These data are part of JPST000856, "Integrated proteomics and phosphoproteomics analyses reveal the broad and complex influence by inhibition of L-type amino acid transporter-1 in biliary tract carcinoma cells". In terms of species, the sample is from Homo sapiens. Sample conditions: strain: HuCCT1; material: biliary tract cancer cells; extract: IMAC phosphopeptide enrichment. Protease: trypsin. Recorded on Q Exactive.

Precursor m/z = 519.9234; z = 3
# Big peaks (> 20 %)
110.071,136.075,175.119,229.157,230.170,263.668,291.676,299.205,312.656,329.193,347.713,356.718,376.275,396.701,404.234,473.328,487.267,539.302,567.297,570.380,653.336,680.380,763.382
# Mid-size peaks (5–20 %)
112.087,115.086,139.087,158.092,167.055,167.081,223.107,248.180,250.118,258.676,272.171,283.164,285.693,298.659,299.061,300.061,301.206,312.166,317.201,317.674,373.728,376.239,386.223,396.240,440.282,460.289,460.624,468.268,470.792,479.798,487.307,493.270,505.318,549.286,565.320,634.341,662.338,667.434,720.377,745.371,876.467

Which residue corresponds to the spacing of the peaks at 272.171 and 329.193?
The gap equals 57.022 and corresponds to glycine (G), which has a residue mass of 57.021.

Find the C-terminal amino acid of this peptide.
That is arginine (R).

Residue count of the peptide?
It contains 11 residues.

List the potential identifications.
(+229.16)-SSYLES(+79.97)PRGPR
ID confidence: secure, 99%

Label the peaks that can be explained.
immonium R-NH3 = 112.087; immonium Y = 136.075; y1-NH3 = 158.092; y1 = 175.119; cleaved tag = 230.170; y2 = 272.171; y5-NH3 2+ = 283.164; y5 2+ = 291.676; y3-NH3 = 312.166; b1 = 317.201; y3 = 329.193; a2 = 376.239; b2-H2O = 386.223; b2 = 404.234; y4-NH3 = 468.268; precursor-H3PO4 3+ = 487.267; a3 = 539.302; b3-H2O = 549.286; y5-NH3 = 565.320; b3 = 567.297; b4 = 680.380